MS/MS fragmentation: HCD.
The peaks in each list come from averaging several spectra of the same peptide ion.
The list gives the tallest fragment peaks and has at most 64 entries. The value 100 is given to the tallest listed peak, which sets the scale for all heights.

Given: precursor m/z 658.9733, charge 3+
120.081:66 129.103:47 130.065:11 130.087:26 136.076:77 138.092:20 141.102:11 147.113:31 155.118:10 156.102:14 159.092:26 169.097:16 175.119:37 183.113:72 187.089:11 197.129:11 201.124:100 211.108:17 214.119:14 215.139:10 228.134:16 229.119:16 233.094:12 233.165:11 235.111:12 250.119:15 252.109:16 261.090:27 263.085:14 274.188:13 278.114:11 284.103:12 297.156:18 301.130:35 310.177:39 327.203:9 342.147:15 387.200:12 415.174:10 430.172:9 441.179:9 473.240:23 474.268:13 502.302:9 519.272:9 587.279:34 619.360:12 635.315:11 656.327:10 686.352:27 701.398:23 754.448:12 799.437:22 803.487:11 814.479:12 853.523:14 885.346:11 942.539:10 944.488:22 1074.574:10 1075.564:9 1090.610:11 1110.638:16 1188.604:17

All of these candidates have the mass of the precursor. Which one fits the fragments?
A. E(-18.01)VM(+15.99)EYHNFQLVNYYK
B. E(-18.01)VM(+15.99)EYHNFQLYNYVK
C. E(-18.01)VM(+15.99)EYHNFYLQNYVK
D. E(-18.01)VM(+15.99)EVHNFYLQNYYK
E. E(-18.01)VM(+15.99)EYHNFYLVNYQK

(A)
Matched b and y ions per candidate: 8 for A, 6 for B, 4 for C, 5 for D and 5 for E.

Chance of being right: 99%
Peak identities: y1 (147.113) | y2 (310.177) | y3 (473.240) | y4 (587.279) | y5 (686.352) | y6 (799.437) | y9 (1188.604) | b2 (211.108) | y1-H2O (129.103) | y1-NH3 (130.087) | a2 (183.113) | internal LVN (327.203) | internal YHN (415.174) | internal EYH (430.172) | internal NYY (441.179) | immonium F (120.081) | immonium Y (136.076)